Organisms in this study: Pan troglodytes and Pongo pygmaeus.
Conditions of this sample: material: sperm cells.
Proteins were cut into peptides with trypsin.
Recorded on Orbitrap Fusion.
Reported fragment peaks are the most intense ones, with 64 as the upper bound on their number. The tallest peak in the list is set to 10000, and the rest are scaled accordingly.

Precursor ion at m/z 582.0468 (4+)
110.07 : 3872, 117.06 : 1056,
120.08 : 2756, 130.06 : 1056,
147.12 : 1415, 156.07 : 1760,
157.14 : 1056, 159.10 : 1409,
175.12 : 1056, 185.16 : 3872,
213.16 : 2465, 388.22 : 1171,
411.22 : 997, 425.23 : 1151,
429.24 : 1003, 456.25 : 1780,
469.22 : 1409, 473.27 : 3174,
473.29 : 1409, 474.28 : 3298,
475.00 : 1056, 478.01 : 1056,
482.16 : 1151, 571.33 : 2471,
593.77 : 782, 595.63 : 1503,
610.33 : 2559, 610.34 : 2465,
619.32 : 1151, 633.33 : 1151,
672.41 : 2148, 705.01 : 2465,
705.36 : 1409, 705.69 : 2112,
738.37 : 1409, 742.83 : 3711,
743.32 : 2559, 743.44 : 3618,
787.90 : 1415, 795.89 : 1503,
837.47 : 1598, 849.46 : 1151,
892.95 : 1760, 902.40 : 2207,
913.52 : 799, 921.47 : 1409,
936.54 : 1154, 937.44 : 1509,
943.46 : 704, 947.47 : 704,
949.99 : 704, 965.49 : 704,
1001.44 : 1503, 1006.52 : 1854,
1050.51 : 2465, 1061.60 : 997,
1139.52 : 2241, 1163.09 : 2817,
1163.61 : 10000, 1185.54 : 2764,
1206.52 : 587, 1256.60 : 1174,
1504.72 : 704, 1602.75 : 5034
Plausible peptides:
  LVTDLPNVQEEIVNIHNALR plus a calcium ion in place of two protons (+37.947 Da), site not determined - tentative
Observed mass: 2324.158 Da
Labelled peaks: b14 (1602.75), Imm-H (110.07), a2 (185.16), y4 (473.27), precursor++ (1163.09), b2 (213.16), y5 (610.34), y18+++ (705.01), y17++ (1006.52), y4-NH3 (456.25), y7 (837.47), b9-NH3 (1001.44), y8 (936.54), y1 (175.12)